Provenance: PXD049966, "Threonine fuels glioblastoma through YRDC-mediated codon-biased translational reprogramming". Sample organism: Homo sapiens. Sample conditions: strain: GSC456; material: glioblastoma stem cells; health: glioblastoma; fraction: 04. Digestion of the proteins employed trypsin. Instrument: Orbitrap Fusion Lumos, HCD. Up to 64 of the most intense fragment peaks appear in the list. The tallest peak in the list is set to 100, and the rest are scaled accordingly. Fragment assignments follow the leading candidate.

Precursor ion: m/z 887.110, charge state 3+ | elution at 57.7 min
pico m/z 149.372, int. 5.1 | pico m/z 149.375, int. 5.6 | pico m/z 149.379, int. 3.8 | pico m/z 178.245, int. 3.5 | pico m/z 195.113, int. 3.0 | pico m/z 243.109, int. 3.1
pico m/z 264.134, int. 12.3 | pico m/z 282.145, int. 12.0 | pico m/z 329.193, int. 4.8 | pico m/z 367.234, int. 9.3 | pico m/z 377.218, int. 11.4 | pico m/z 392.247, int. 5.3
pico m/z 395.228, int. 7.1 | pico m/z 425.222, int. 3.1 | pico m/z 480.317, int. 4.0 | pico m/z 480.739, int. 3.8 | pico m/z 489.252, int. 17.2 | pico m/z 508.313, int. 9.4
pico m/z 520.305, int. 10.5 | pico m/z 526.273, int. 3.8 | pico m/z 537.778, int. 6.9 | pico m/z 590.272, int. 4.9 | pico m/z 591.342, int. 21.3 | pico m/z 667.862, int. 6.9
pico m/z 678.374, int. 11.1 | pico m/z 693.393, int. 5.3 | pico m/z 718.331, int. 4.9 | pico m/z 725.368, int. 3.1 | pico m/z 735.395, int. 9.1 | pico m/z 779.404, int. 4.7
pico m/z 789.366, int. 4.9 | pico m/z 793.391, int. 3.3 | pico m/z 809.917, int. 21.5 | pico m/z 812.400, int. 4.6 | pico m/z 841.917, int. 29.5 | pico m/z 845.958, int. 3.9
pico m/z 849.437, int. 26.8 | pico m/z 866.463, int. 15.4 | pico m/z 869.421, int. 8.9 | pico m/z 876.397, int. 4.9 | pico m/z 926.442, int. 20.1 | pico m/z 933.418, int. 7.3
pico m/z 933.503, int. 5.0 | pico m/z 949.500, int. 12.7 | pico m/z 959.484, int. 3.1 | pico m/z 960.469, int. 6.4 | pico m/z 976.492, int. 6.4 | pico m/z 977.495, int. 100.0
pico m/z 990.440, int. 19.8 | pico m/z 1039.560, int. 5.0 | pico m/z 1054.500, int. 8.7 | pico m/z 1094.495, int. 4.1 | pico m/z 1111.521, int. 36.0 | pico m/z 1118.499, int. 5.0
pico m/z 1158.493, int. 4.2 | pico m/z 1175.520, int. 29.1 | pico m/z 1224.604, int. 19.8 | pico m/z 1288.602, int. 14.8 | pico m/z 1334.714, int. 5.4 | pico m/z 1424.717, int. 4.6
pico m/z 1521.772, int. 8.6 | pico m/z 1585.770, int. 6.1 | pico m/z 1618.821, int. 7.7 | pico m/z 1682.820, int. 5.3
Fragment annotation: y3 at 329.193 | y5 at 590.272 | y6 at 718.331 | y7 at 789.366 | y8 at 876.397 | y9 at 933.418 | y10 at 990.440 | y11 at 1118.499 | y12 at 1175.520 | y13 at 1288.602 | y16 at 1585.770 | y16++ at 793.391 | y17 at 1682.820 | y17++ at 841.917 | b1 at 392.247 | b2 at 520.305 | b3 at 591.342 | b4 at 678.374 | b5 at 735.395 | b6 at 849.437 | b7 at 977.495 | y5-CH4SO at 526.273 | y7-CH4SO at 725.368 | y8-CH4SO at 812.400 | y9-CH4SO at 869.421 | y10-CH4SO at 926.442 | y11-CH4SO at 1054.500 | y12-CH4SO at 1111.521 | y12-NH3 at 1158.493 | y13-CH4SO at 1224.604 | y15-CH4SO at 1424.717 | y16-CH4SO at 1521.772 | y17-CH4SO at 1618.821 | y17-CH4SO++ at 809.917 | b7-H2O at 959.484 | b7-NH3 at 960.469 | a7 at 949.500 | internal PP at 195.113 | internal NQ at 243.109 | internal PPS-H2O at 264.134 | internal PPS at 282.145 | internal PPSI at 395.228 | internal PPSIL at 508.313
Best hit: [TMTpro]-SQASGNQPPSILGQGGSAQNM[Oxidation]GPR
Certainty: high, 99%
PTMs: a TMTpro tag on the N-terminus and oxidation on M21; Chemical formula: C102[13C]7H180N34[15N]2O39S; Calculated monoisotopic mass: 2658.3105 Da; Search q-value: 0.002; Species: Homo sapiens; Precursor neutral mass: 2658.308 Da